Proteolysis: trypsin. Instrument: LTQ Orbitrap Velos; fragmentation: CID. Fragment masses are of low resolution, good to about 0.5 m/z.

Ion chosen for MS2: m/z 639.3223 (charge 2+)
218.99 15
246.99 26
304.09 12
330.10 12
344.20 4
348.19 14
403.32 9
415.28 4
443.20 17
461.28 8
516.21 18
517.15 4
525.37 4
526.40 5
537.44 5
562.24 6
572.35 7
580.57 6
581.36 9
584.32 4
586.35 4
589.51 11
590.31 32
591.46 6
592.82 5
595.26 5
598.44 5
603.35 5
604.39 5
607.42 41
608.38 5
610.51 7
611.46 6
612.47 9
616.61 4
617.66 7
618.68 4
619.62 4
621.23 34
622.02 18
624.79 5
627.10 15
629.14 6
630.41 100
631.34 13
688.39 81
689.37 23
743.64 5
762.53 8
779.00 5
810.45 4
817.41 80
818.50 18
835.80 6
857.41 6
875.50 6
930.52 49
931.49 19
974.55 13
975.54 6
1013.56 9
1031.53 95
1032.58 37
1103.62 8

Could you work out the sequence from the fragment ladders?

Converting the precursor at m/z 639.3223 (2+) to neutral mass gives 1276.630 Da.

In the y series, reading runs from the C-terminus and begins at water plus a proton (19.018):
y2 304.09: +285.07 = a gap, perhaps E + R, or V + W
y3 403.32: +99.23 = V
y5 631.34: +228.02 = a gap, perhaps D + L/I, or E + V, or M + P, or N + N
y6 688.39: +57.05 = G
y7 817.41: +129.02 = E
y8 930.52: +113.11 = L/I
y9 1031.53: +101.01 = T
From: last y ion; to: whole peptide (MH+); difference: 246.11 = a gap, perhaps D + M, or F + V, or M(+15.99) + V

b series, N-terminal residue first, counted from a proton (1.007):
b2 246.99: +245.98 = a gap, perhaps D + M, or F + V, or M(+15.99) + V
b3 348.19: +101.20 = T
b4 461.28: +113.09 = L/I
b5 590.31: +129.03 = E
b? 875.50: +285.19 = a gap, perhaps E + R, or V + W
b? 974.55: +99.05 = V
b? 1103.62: +129.07 = E
From the end of the b ladder to the whole peptide (MH+, less water): 156.01 = R

From these steps alone: <gap 245.98>TLEG<gap 228.02>VER. L is written for L/I.

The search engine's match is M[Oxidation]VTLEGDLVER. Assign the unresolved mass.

M[Oxidation]V weighs 246.104, for the gap of 245.98.
DL weighs 228.111, for the gap of 228.02.
Its calculated mass is 1276.633 Da, and the precursor gives 1276.630.

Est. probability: 0.99
Fragment annotation: 218.99 = a(2) | 246.99 = b(2) | 304.09 = y(2) | 330.10 = b(3)-H2O | 348.19 = b(3) | 403.32 = y(3) | 443.20 = b(4)-H2O | 461.28 = b(4) | 516.21 = y(4) or y(9)²⁺ | 572.35 = b(5)-H2O | 590.31 = b(5) | 591.46 = b(5)+i | 630.41 = parent-H2O²⁺ | 631.34 = y(5) | 688.39 = y(6) | 689.37 = y(6)+i | 817.41 = y(7) | 818.50 = y(7)+i | 857.41 = b(8)-H2O | 875.50 = b(8) | 930.52 = y(8) | 931.49 = y(8)+i | 974.55 = b(9) | 975.54 = b(9)+i | 1013.56 = y(9)-H2O | 1031.53 = y(9) | 1032.58 = y(9)+i | 1103.62 = b(10)